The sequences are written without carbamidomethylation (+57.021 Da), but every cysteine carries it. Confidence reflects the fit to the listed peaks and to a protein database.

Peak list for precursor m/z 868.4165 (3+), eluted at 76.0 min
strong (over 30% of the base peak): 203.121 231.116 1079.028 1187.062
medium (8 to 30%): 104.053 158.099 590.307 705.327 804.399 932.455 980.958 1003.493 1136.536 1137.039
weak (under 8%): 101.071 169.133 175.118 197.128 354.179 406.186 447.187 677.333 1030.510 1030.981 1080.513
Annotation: 101.071: imm Q, 104.053: imm M, 169.133: PV-CO internal, 175.118: y1, 197.128: PV internal, 203.121: a2, 231.116: b2, 406.186: y3, 447.187: b4, 590.307: y5, 705.327: y6, 804.399: y7, 932.455: y8, 980.958: y17(2+), 1003.493: y9, 1030.510: y18(2+), 1079.028: y19(2+), 1136.536: y20(2+), 1137.039: y20(2+) 13C, 1187.062: y21(2+)
Candidate peptides: {"MVTDPVTCRPDNTLAQVDALCAR": "confident, 99%"}
Mods: only the fixed ones | Intensity explained: 92% | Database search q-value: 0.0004 | Measured neutral mass: 2602.228 Da | Peptide ends: one end was not made by the enzyme

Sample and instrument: Recorded for this sample: organism: Mycobacterium smegmatis; material: cell lysate immunoprecipitate; treatment: anti-FLAG pull-down; time: 12 h growth. The peptides come from proteins digested with trypsin. Instrument: orbitrap; fragmentation: HCD.